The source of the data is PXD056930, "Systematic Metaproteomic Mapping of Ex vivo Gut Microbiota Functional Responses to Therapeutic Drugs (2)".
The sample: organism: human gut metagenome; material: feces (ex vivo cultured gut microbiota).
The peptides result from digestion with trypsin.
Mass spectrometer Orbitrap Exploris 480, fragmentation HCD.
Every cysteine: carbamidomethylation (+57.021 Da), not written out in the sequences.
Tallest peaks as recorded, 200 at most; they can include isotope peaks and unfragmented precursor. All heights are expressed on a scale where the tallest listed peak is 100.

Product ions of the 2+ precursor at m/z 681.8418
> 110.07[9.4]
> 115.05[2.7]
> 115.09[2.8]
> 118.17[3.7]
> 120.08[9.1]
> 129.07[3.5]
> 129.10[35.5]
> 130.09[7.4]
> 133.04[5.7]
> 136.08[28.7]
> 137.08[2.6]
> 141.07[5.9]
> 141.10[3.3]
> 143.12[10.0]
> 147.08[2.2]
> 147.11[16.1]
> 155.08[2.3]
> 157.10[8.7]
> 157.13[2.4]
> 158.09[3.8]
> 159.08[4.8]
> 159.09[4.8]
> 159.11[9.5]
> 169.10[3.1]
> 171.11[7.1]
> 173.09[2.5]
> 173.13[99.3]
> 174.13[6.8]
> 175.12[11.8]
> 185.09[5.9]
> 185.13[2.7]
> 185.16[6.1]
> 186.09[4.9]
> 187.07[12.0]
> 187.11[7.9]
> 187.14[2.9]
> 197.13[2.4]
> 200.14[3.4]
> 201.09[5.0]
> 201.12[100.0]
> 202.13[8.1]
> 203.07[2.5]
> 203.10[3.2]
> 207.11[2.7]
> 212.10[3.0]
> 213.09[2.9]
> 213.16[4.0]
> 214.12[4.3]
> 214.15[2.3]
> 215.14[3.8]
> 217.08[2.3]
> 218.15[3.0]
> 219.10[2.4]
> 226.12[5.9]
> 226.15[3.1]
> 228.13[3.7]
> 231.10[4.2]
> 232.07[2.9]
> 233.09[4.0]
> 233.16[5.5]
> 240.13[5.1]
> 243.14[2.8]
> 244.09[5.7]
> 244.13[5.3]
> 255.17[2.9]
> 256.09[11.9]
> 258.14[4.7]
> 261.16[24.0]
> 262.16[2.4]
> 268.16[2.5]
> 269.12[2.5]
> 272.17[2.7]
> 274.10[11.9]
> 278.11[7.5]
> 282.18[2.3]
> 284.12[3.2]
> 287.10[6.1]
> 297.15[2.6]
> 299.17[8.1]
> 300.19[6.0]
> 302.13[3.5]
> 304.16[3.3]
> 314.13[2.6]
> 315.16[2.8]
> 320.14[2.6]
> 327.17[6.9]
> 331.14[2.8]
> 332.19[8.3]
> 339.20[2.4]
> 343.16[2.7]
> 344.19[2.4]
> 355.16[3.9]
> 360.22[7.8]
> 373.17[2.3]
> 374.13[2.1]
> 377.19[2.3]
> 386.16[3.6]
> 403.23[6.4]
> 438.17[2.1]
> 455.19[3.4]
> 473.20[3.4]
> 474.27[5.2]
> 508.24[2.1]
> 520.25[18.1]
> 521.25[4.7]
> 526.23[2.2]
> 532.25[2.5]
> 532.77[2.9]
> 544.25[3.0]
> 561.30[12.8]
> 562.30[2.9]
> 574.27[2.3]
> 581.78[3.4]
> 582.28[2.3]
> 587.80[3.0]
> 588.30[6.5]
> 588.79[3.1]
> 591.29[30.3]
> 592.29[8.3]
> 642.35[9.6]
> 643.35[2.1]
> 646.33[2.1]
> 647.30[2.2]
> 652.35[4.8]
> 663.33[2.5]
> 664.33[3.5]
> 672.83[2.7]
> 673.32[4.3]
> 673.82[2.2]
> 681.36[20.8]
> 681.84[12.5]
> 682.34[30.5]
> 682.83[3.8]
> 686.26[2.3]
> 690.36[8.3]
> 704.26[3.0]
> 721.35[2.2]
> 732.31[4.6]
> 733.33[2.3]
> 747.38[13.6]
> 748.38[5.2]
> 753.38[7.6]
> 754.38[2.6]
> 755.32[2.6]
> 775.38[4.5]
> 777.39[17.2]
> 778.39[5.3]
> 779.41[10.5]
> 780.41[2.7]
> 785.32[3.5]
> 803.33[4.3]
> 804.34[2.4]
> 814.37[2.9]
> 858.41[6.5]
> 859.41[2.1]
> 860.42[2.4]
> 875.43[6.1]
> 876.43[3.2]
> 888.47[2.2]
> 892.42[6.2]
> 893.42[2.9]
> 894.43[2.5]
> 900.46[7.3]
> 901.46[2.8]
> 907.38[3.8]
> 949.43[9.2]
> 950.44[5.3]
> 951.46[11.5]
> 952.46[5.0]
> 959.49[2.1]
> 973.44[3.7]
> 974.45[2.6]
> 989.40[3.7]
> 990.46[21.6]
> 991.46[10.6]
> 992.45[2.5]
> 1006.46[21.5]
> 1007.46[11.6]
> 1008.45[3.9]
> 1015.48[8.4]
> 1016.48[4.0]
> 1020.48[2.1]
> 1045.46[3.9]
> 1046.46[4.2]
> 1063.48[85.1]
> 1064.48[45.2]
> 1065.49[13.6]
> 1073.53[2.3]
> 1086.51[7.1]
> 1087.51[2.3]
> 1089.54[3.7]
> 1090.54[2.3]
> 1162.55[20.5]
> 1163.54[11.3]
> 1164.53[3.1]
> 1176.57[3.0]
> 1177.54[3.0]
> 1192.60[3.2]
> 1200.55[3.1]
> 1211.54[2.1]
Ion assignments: {"201.12": "b2", "173.13": "a2", "1063.48": "y11", "1064.48": "y11 isotope", "129.10": "y1-18", "591.29": "y5", "261.16": "y2", "1006.46": "y10", "1162.55": "y12", "520.25": "y4", "777.39": "y7", "147.11": "y1", "1065.49": "y11 2nd isotope", "1007.46": "y10 isotope", "1163.54": "y12 isotope", "143.12": "internal-VA-28", "159.11": "internal-SV-28", "949.43": "y9", "157.10": "internal-VG", "592.29": "y5 isotope", "690.36": "y6", "202.13": "b2 isotope", "187.11": "internal-SV", "360.22": "y3", "130.09": "y1-17", "171.11": "internal-VA", "174.13": "a2 isotope", "892.42": "y8", "287.10": "internal-GGGD", "185.16": "internal-LV-28", "300.19": "b3", "133.04": "Imm-C(cam)", "244.13": "y2-17", "950.44": "y9 isotope", "778.39": "y7 isotope", "240.13": "internal-SVA-18", "521.25": "y4 isotope", "258.14": "internal-SVA", "214.12": "internal-VN", "673.32": "b8", "1046.46": "y11-17", "213.16": "internal-LV", "1045.46": "y11-18", "302.13": "internal-DSV", "581.78": "y12^2", "284.12": "internal-DSV-18", "169.10": "internal-SV-18", "893.42": "y8 isotope", "232.07": "internal-AC", "331.14": "internal-VAC", "243.14": "y2-18", "115.05": "internal-GG", "672.83": "precursor-18^2", "203.07": "internal-DS", "894.43": "y8 2nd isotope", "339.20": "b4-18", "262.16": "y2 isotope", "582.28": "y12^2 isotope", "373.17": "internal-DSVA", "282.18": "b3-18", "574.27": "y5-17"}
Candidates:
- SLVGGGDSVACVNK	firm
Mass error: +6.0 ppm | Specificity: one end was not made by the enzyme